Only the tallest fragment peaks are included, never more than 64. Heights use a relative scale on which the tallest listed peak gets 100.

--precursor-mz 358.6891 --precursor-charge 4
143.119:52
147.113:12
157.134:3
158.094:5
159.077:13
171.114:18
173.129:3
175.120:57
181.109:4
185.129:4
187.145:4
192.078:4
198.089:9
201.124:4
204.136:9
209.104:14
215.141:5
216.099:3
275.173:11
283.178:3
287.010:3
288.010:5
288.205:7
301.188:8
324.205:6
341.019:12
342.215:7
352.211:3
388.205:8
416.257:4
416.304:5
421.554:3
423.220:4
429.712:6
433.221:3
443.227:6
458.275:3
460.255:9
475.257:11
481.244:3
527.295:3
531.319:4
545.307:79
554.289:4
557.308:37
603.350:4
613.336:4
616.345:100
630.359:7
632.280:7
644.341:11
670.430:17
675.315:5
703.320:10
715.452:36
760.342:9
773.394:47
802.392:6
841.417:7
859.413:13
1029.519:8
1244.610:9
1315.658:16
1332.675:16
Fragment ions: 147.113 is y(1), 204.136 is y(2), 275.173 is y(3), 460.255 is y(5), 630.359 is y(7), 1332.675 is y(13), 171.114 is b(2), 802.392 is b(7), 859.413 is b(8), 1029.519 is b(10), 443.227 is y(5)-NH3, 613.336 is y(7)-NH3, 1244.610 is y(12)-NH3, 1315.658 is y(13)-NH3, 143.119 is a(2)
Sequences that fit:
1. VAHEIN(deam)HGIGQAGK, 90%
Modifications: deamidation on N6
Formula: C61H98N20O20
Monoisotopic mass: 1430.7266 Da
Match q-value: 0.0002
Organism: Homo sapiens
Measured neutral mass: 1430.727 Da
Order not shown by the fragments: H3-H7

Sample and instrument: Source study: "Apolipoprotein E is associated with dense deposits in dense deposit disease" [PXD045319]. The sample is from Homo sapiens. Sample details: material: laser-microdissected glomeruli (FFPE kidney biopsy); clinical group: C3 glomerulonephritis. Peptides were produced with trypsin as the protease.